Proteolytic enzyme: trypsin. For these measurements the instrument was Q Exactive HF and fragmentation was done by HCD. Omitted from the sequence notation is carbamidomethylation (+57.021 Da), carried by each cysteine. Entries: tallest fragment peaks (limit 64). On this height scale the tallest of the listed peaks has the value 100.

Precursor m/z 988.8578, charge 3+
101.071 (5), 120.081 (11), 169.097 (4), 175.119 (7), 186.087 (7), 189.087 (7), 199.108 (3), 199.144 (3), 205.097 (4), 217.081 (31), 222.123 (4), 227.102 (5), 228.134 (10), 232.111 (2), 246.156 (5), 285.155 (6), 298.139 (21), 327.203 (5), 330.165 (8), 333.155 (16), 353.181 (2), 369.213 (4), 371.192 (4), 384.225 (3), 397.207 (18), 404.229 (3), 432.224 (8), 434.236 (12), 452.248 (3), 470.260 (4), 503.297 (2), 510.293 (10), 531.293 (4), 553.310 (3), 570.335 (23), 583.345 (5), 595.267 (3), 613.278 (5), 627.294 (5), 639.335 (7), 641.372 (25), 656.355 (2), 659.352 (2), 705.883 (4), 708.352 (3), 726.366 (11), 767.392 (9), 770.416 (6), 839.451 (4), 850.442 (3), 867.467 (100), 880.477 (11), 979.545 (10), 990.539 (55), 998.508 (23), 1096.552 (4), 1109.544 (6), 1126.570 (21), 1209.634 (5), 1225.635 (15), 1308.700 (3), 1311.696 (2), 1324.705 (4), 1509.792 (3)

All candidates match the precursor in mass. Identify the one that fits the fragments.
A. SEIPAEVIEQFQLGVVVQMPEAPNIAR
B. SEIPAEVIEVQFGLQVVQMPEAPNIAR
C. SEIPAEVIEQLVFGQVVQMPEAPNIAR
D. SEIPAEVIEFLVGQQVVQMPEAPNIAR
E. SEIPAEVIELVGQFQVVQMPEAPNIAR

Answer: C
Matched ions (b and y): 17 for A, 16 for B, 20 for C, 16 for D and 16 for E.

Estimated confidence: 99%
Ion assignments: 175.119 -> y1, 246.156 -> y2, 570.335 -> y5, 641.372 -> y6, 770.416 -> y7, 867.467 -> y8, 434.236 -> y8^2+, 998.508 -> y9, 1126.570 -> y10, 1225.635 -> y11, 1324.705 -> y12, 1509.792 -> y14, 217.081 -> b2, 330.165 -> b3, 627.294 -> b6, 726.366 -> b7, 839.451 -> b8, 1096.552 -> b10, 1209.634 -> b11, 1308.700 -> b12, 553.310 -> y5-17, 850.442 -> y8-17, 1109.544 -> y10-17, 708.352 -> b7-18, 189.087 -> a2, 169.097 -> int PA, 186.087 -> int GQ, 199.108 -> int PE-28, 199.144 -> int VV, 205.097 -> int FG, 227.102 -> int PE, 228.134 -> int QV, 285.155 -> int GQV, 298.139 -> int PAE, 327.203 -> int QVV, 333.155 -> int FGQ, 353.181 -> int IEQ-18, 371.192 -> int IEQ, 384.225 -> int GQVV, 397.207 -> int PAEV, 432.224 -> int VFGQ, 470.260 -> int VIEQ, 510.293 -> int PAEVI, 639.335 -> int PAEVIE, 101.071 -> imm(Q), 120.081 -> imm(F)